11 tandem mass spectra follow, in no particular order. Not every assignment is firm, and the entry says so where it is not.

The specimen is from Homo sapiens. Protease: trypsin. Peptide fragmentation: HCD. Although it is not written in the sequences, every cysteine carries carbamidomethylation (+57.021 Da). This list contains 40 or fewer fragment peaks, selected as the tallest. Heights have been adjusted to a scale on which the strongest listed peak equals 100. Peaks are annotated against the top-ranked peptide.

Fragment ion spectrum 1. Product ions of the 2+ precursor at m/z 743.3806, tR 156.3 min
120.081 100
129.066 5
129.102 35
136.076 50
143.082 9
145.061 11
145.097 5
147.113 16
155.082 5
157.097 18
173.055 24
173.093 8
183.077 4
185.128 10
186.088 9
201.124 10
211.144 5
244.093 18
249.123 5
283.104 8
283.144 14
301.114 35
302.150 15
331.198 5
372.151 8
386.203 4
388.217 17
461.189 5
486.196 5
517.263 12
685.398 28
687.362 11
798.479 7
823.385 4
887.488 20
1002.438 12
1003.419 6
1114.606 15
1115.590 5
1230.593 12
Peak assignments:
- y1-H2O, 129.102
- a1, 145.061
- y1, 147.113
- b1, 173.055
- int GAG, 186.088
- b2, 244.093
- b3-H2O, 283.104
- b3, 301.114
- y3, 331.198
- b4, 372.151
- y4, 388.217
- b6, 486.196
- y5, 517.263
- y7, 687.362
- y9, 887.488
- y12, 1114.606
Best candidate: [Carbamyl]-EAGAGGLSIAVEGPSK (99%)
Calculated mass: 1484.7471 Da; Matched intensity: 42%

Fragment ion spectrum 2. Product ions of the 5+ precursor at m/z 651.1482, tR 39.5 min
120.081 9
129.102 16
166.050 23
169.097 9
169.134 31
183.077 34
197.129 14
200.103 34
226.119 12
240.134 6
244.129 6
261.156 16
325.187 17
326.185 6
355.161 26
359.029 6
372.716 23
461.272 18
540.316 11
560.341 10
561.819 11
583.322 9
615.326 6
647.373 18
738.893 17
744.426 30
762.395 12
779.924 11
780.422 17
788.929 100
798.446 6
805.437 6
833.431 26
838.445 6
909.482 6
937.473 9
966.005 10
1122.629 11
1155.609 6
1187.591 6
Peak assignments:
- imm F, 120.081
- y1-H2O, 129.102
- int AP, 169.097
- int PV-CO, 169.134
- b2-NH3, 183.077
- int PV, 197.129
- b2, 200.103
- int QP, 226.119
- int APA, 240.134
- y2-NH3, 244.129
- y2, 261.156
- int QPV, 325.187
- int PAAD, 355.161
- y7 2+, 372.716
- y4, 461.272
- int PVQSK, 540.316
- y5, 560.341
- int PQKASA, 583.322
- int PPRYT, 615.326
- y6, 647.373
- y7, 744.426
- int PPRYTF, 762.395
- y14-H2O 2+, 779.924
- y14-NH3 2+, 780.422
- y14 2+, 788.929
- b17 2+, 838.445
- y18 2+, 966.005
Best candidate: AQPVQSKPQKASAPAADPPRYTFAPSVSLNK (90%)
Calculated mass: 3250.7099 Da; Matched intensity: 79%; Protein's organism: Homo sapiens

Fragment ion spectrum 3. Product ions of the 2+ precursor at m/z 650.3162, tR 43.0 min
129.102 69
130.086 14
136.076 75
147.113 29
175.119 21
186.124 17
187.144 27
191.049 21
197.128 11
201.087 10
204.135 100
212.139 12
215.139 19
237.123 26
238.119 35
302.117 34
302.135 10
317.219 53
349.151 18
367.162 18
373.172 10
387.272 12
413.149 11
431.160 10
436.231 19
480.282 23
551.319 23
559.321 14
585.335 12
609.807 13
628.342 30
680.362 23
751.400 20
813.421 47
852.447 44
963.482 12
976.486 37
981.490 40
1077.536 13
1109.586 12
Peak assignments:
- y1-H2O, 129.102
- y1-NH3, 130.086
- imm Y, 136.076
- y1, 147.113
- y2-H2O, 186.124
- b1, 191.049
- int AE, 201.087
- y2, 204.135
- b2-NH3, 302.117
- int ETA, 302.135
- y3, 317.219
- int TAEA, 373.172
- b3-NH3, 431.160
- y4, 480.282
- y5, 551.319
- y6, 680.362
- y7, 751.400
- y8, 852.447
- y9-H2O, 963.482
- y9, 981.490
- y10, 1109.586
Best candidate: [Carbamyl]-M[Oxidation]KETAEAYLGK (99%)
Calculated mass: 1298.6177 Da; Matched intensity: 62%; Protein's organism: Homo sapiens

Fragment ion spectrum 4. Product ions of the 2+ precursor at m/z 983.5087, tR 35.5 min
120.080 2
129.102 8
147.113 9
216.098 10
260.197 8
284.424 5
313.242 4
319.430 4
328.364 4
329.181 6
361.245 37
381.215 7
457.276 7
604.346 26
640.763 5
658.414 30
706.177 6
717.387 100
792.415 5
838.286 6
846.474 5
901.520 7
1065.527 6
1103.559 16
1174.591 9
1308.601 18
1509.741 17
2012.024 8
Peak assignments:
- imm F, 120.080
- y1-H2O, 129.102
- y1, 147.113
- int SQ, 216.098
- y2, 260.197
- int SQI, 329.181
- y3, 361.245
- b4, 457.276
- b5, 604.346
- y6, 658.414
- b10, 1065.527
- y10, 1103.559
- y11, 1174.591
- b12, 1308.601
- y14, 1509.741
Best candidate: KSQIFSTASDNQ[Deamidated]PTVTIK (55%) or KSQIFSTASDN[Deamidated]QPTVTIK (45%)
Too few site-determining ions to place the modification firmly.
Protein's organism: Homo sapiens

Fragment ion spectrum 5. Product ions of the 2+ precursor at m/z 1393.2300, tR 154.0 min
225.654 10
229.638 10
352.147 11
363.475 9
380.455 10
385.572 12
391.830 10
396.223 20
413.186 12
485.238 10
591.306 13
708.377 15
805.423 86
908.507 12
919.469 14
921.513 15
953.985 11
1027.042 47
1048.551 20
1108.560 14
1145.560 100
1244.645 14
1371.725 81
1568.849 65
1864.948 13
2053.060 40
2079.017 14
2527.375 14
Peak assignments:
- int PPSM, 413.186
- int PDGSK, 485.238
- y6, 708.377
- y7, 805.423
- y8, 919.469
- y19 2+, 1027.042
- y20 2+, 1108.560
- y10, 1145.560
- y11, 1244.645
- y14, 1568.849
- y19, 2053.060
Best candidate: [Carbamyl]-LVNSLYPDGSKPVKVPENPPSMVFK (90%)
Calculated mass: 2784.4520 Da; Matched intensity: 60%; Protein's organism: Homo sapiens

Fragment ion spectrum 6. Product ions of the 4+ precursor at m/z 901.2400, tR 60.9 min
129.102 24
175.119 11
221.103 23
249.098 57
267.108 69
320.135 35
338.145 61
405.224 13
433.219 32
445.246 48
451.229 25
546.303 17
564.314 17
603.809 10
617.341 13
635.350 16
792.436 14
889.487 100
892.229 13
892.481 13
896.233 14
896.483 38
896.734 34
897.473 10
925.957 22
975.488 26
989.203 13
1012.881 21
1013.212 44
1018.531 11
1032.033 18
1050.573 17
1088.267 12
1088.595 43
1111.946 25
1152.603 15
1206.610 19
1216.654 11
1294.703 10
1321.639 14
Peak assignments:
- y1, 175.119
- b2-H2O, 249.098
- b2, 267.108
- b3-H2O, 320.135
- b3, 338.145
- b4-H2O, 433.219
- b4, 451.229
- b5-H2O, 546.303
- b5, 564.314
- b6-H2O, 617.341
- b6, 635.350
- precursor-H2O 4+, 896.734
Best candidate: EHALLAYTLGVKQLIVGVNKM[Oxidation]DSTEPPYSQKR (60%)

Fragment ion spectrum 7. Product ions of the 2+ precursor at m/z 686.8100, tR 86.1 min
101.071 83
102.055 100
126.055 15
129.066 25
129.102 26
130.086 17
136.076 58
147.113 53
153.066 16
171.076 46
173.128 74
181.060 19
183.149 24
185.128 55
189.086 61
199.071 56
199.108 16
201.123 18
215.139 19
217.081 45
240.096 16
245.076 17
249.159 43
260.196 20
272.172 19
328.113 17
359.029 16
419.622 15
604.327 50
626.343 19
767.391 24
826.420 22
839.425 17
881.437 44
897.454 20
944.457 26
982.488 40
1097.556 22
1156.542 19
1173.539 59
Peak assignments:
- a1, 102.055
- y1-H2O, 129.102
- y1-NH3, 130.086
- imm Y, 136.076
- y1, 147.113
- a2, 189.086
- b2-H2O, 199.071
- b2, 217.081
- y2, 260.196
- y5, 604.327
- y6, 767.391
- y7, 881.437
- y8, 982.488
- y10, 1156.542
Best candidate: Q[Deamidated]SSSTNYTNELK (90%)
Calculated mass: 1371.6154 Da; Matched intensity: 45%; Protein's organism: Homo sapiens

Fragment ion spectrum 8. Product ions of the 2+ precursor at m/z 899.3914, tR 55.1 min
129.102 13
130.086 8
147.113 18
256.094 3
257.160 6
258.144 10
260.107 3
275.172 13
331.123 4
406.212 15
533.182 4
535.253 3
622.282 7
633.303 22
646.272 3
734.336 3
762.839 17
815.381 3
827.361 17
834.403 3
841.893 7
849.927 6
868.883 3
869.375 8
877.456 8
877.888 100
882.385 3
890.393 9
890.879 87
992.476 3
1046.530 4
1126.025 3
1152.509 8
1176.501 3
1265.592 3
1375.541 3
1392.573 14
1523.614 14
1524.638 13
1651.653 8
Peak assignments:
- y1-H2O, 129.102
- y1-NH3, 130.086
- y1, 147.113
- b2-H2O, 256.094
- y2-H2O, 257.160
- y2-NH3, 258.144
- int MQ, 260.107
- y2, 275.172
- b3, 331.123
- y3, 406.212
- b5, 533.182
- y4, 535.253
- y5, 622.282
- y10 2+, 633.303
- b6, 646.272
- y12 2+, 734.336
- y13 2+, 762.839
- y14 2+, 827.361
- y7, 877.456
- precursor-H2O 2+, 890.393
- precursor-NH3 2+, 890.879
- y8, 992.476
- y9, 1152.509
- b10, 1176.501
- y10, 1265.592
- b12-NH3, 1375.541
- b12, 1392.573
- b13, 1523.614
- b14, 1651.653
Best candidate: [Carbamyl]-TEGSDLCDRVSEMQK (99%)
Calculated mass: 1796.7669 Da; Matched intensity: 68%; Protein's organism: Homo sapiens

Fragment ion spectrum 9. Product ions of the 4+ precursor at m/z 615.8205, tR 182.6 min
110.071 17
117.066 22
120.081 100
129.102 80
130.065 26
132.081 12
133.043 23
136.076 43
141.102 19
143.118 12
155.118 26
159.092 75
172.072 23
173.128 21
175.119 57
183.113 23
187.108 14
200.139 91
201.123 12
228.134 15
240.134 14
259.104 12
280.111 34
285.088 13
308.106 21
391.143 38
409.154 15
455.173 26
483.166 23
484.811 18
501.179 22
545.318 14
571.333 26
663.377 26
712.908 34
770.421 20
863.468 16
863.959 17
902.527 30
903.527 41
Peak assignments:
- imm F, 120.081
- imm C(cam), 133.043
- imm W, 159.092
- int TV-CO, 173.128
- y1, 175.119
- int TV-H2O, 183.113
- a2, 200.139
- int TV, 201.123
- b2, 228.134
- int CF-CO, 280.111
- int CF, 308.106
- int CFT-H2O, 391.143
- int CFT, 409.154
- y7 2+, 484.811
- y4, 571.333
- y11 2+, 663.377
- y12 2+, 712.908
- y13 2+, 770.421
- y14 2+, 863.468
Best candidate: NICFTVWDVGGQDKIRPLWR (90%)
Calculated mass: 2459.2532 Da; Matched intensity: 57%; Protein's organism: Homo sapiens

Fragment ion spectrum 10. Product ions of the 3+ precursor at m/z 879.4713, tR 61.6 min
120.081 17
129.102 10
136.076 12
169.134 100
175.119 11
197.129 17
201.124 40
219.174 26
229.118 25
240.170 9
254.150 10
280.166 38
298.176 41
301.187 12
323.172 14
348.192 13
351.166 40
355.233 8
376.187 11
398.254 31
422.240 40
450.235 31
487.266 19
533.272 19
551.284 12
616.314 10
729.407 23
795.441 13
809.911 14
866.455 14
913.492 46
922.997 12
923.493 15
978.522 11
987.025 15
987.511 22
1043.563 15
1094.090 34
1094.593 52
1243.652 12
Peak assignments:
- imm F, 120.081
- y1-H2O, 129.102
- int PVT-H2O, 280.166
- int PVT, 298.176
- y3, 301.187
- a4, 323.172
- b4, 351.166
- int LQL, 355.233
- int FLD, 376.187
- a5, 422.240
- b5, 450.235
- y4, 487.266
- b6-H2O, 533.272
- b6, 551.284
- y5, 616.314
- y14 2+, 809.911
- y15 2+, 866.455
- y16 2+, 922.997
- y16 2+ isotope, 923.493
- y17-NH3 2+, 978.522
- y17 2+, 987.025
- y18 2+, 1043.563
- y19 2+, 1094.090
- y19 2+ isotope, 1094.593
Best candidate: [Gln->pyro-Glu]-QAAPVTLQLLFLDGEEALKEWGPK (90%)
Calculated mass: 2635.3898 Da; Matched intensity: 55%; Protein's organism: Homo sapiens

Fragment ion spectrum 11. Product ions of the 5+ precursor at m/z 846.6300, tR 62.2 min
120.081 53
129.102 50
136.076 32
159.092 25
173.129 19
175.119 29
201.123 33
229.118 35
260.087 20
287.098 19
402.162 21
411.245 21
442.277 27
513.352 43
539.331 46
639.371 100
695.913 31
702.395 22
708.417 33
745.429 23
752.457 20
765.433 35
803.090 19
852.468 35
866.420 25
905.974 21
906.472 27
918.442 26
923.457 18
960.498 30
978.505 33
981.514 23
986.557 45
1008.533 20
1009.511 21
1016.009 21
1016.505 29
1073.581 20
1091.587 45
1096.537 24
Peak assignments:
- imm F, 120.081
- imm Y, 136.076
- imm W, 159.092
- int SI-CO, 173.129
- y1, 175.119
- int SI, 201.123
- y3, 411.245
- y6, 708.417
- y7, 765.433
- y8, 852.468
- y15 2+, 866.420
- y23 3+, 918.442
- b9-H2O, 960.498
- b9, 978.505
- y9, 981.514
- y17 2+, 1016.009
- y17 2+ isotope, 1016.505
- b10-H2O, 1073.581
- b10, 1091.587
- y10, 1096.537
Best candidate: KYSVWIGGSILASLSTFQQMWISKQEYDESGPSIVHR via the M+1 peak (90%)
Calculated mass: 4227.1099 Da; Matched intensity: 48%